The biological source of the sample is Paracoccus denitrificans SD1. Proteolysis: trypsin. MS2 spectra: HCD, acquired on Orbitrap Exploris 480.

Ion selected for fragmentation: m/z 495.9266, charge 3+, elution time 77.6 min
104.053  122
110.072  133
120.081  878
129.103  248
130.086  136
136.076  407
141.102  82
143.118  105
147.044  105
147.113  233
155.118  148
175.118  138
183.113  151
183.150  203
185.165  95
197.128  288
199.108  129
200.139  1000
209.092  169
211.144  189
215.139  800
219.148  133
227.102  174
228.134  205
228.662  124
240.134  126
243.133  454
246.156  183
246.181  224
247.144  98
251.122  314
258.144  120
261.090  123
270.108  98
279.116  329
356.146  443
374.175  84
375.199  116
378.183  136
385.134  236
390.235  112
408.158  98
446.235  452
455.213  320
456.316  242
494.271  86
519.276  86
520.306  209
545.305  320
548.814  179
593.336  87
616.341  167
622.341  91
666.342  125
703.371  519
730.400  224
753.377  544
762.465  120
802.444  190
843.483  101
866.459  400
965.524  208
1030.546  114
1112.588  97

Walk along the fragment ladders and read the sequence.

The neutral mass is 1484.758 Da for the 3+ precursor at m/z 495.9266.

y series from the C-terminal end, starting value H2O + H+ (19.018):
y1 147.113: +128.095 = K
y3 390.235: +243.122 = a gap consistent with D + K, or R + S
y4 519.276: +129.041 = E
y5 666.342: +147.066 = F
y6 753.377: +87.035 = S
y7 866.459: +113.082 = L/I
y8 965.524: +99.065 = V
y9 1112.588: +147.064 = F
From the last y ion to the intact peptide (MH+): 373.18 = a gap, not read here

b ions: N-terminus first, starting mass one proton (1.007):
b2 243.133: +242.126 = a gap consistent with E + L/I, or K + N
b3 374.175: +131.042 = M

Together the steps give (242.126 Da)MFVLSFE(243.122 Da)K, with each open stretch written as its mass. Each L may be isoleucine.

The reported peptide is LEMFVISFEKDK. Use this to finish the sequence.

242.126 Da is LE, whose residues add up to 242.127.
243.122 Da is KD, whose residues add up to 243.122.
The peptide's calculated mass is 1484.759 Da.

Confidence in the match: 99%
Peak identities: y_1 (147.113); y_3 (390.235); y_4 (519.276); y_5 (666.342); y_6 (753.377); y_7 (866.459); y_8 (965.524); y_9 (1112.588); b_2 (243.133); b_3 (374.175); y_1-H2O (129.103); y_1-NH3 (130.086); a_2 (215.139); int MFV (378.183); int EMF (408.158); imm M (104.053); imm F (120.081)